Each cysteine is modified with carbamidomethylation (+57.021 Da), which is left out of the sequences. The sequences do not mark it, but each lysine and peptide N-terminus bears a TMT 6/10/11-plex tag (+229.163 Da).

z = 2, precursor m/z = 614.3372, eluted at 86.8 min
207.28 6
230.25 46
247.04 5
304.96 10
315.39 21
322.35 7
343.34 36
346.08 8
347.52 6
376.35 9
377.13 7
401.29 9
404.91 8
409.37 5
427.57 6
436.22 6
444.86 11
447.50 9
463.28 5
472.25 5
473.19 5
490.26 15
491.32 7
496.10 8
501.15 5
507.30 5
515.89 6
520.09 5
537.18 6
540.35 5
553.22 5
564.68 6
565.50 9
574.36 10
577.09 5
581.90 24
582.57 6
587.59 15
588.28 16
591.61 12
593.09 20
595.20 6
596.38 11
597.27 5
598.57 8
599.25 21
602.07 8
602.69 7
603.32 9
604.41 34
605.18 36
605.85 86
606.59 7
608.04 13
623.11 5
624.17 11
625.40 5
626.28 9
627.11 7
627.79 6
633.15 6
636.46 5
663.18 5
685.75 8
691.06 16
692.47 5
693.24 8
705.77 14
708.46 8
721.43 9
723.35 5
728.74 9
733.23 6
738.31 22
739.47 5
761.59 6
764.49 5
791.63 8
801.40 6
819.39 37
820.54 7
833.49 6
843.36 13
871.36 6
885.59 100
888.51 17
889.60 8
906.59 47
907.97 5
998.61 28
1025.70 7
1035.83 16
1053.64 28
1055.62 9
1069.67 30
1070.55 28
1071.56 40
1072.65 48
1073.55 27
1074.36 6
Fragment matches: a1 (315.39), y2 (322.35), b1 (343.34), y3 (409.37), b2-18 (472.25), b2 (490.26), b2+i (491.32), y4 (537.18), b3 (604.41), prec-18^2 (605.18), y5 (624.17), y6-17 (721.43), y6 (738.31), y6+i (739.47), b5-18 (801.40), b5 (819.39), b5+i (820.54), y7 (885.59), b6-18 (888.51), b6-18+i (889.60), b6 (906.59), b7 (1053.64)
Candidates:
- LFNSQSFR | secure
PTMs: only the fixed ones
Elemental formula: C53[13C]4H87N14[15N]O15
Theoretical neutral mass: 1226.6611 Da
Intensity explained: 34%
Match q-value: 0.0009
Protein match: Ribosome biogenesis protein NSA2 (PAPYR_5619, A0ABQ8UME6)

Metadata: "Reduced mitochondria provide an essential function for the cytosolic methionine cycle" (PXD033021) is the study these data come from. The biological material was derived from Paratrimastix pyriformis. The protease here was trypsin. Fragmentation: CID; instrument: Orbitrap Fusion. MS2 resolution: low (0.5 m/z tolerance).